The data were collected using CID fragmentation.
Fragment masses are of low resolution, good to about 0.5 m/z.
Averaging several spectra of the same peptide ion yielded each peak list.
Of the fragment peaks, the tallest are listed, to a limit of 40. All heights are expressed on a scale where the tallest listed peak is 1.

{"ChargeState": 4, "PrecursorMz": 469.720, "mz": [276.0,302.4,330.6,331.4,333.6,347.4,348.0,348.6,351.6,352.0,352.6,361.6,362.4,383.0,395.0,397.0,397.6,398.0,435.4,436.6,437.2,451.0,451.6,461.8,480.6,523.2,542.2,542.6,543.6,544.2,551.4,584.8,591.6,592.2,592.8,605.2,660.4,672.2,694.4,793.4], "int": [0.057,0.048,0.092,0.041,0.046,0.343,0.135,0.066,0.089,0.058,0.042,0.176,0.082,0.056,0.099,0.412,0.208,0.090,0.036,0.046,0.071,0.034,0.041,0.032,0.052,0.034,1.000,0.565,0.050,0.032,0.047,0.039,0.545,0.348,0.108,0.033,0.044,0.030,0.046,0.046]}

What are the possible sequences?
#1 VHEAPC(+57.02)VFFEHANYR (prob. 0.99)

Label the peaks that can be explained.
330.6 y_5++; 348.0 b_6++ or b_3-H2O; 395.0 y_9+++ or y_6++; 397.0 b_7++; 437.2 b_4; 523.2 y_4; 542.2 y_8++; 591.6 y_9++; 660.4 y_5; 694.4 b_6; 793.4 b_7

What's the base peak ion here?
The signal at m/z 542.2 corresponds to y_8++, namely the last 8 residues (FFEHANYR), charge 2+.